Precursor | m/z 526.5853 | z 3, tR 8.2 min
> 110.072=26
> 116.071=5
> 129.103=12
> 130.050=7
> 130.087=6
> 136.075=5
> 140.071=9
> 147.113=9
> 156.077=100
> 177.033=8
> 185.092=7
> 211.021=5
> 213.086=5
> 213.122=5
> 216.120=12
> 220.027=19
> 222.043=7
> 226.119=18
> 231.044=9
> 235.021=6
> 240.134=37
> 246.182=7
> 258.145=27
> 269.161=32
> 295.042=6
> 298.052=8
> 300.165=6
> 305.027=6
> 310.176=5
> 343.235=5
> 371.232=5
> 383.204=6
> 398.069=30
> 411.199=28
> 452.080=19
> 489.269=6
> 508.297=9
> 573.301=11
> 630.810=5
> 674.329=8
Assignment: ETSDGTARQEAGEVK
Probability: 0.90
Elemental formula: C62H104N20O28
Precursor error: +0.7 ppm
Bond coverage: 5 of 14
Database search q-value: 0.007
Precursor neutral mass: 1576.734 Da
Annotation: 129.103 is y1-H2O; 573.301 is y11 2+; 147.113 is y1; 674.329 is y13 2+; 246.182 is y2; 130.087 is y1-NH3; 630.810 is y12 2+; 213.086 is b2-H2O

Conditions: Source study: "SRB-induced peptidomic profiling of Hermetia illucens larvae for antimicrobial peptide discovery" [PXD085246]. The biological source of the sample is Hermetia illucens. Recorded for this sample: material: whole larvae; time: fifth-instar larvae, 24 h after challenge; treatment: untreated control; extract: 8 M urea lysate, ultrafiltration filtrate (peptides). Data were acquired on peptides that had not been treated with a protease. MS/MS on Q Exactive HF-X, fragmentation by HCD.